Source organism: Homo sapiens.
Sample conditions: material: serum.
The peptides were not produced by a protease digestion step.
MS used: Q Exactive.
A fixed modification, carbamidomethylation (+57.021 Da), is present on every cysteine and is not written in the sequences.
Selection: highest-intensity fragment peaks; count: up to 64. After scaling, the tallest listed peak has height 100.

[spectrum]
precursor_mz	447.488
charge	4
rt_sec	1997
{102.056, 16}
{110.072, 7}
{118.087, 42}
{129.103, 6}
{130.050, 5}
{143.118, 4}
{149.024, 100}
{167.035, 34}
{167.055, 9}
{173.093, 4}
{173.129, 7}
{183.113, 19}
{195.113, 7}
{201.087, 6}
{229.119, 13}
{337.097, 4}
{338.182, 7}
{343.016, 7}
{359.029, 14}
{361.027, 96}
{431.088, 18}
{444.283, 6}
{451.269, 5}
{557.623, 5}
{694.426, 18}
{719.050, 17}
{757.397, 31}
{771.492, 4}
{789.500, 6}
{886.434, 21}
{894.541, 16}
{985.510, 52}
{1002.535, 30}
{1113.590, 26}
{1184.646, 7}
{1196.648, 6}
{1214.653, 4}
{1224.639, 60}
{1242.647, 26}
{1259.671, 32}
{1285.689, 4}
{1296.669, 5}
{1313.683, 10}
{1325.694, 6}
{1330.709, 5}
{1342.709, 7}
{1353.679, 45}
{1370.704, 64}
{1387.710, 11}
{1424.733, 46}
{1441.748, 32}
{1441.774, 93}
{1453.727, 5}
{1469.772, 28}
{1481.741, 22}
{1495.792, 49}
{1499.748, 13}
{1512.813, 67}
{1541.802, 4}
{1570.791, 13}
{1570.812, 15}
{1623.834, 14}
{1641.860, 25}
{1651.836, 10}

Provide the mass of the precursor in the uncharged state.
(m/z − 1.00728) × 4 = 1785.923 Da.

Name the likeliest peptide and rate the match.
1) TRDRLDEVKEQVAEV, very strong

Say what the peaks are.
  102.056 E immonium
  118.087 y1
  229.119 y2-H2O
  757.397 b6
  886.434 b7
  985.510 b8
  1214.653 a10
  1224.639 b10-H2O
  1242.647 b10
  1342.709 a11
  1353.679 b11-NH3
  1370.704 b11
  1441.774 a12
  1469.772 b12
  1651.836 b14-H2O